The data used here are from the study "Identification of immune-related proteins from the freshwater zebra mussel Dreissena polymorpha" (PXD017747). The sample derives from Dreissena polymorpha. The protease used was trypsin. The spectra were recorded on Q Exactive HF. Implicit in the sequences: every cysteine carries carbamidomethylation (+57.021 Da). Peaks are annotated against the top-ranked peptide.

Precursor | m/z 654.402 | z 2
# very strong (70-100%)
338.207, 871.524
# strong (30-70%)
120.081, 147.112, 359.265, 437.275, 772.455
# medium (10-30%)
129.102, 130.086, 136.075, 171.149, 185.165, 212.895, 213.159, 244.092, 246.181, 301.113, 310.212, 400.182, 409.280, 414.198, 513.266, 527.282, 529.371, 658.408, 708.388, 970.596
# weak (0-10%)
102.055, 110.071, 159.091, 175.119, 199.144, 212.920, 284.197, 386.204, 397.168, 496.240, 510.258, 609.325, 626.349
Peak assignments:
| m/z | ion |
|---|---|
| 102.06 | E immonium |
| 129.10 | y1-H2O |
| 130.09 | y1-NH3 |
| 147.11 | y1 |
| 171.15 | internal VV-CO |
| 185.17 | internal LV-CO |
| 199.14 | internal VV |
| 213.16 | internal LV |
| 244.09 | internal NE |
| 246.18 | y2 |
| 284.20 | internal GIL |
| 301.11 | internal NEG |
| 310.21 | a3 |
| 338.21 | b3 |
| 359.27 | y3 |
| 400.18 | internal VNEG |
| 409.28 | a4 |
| 414.20 | internal NEGI |
| 437.28 | b4 |
| 529.37 | y5 |
| 658.41 | y6 |
| 772.46 | y7 |
| 871.52 | y8 |
| 970.60 | y9 |
Candidate sequences: {"(-17.03)-QLLVVNEGILVK": "99%"}
Elemental formula: C61H106N14O17; Theoretical neutral mass: 1306.7860 Da; Share of listed intensity explained: 80%; Backbone bonds with an ion: 8 of 11; Measured neutral mass: 1306.789 Da; Residues whose order the peaks leave open: Q1-L3, G8-I9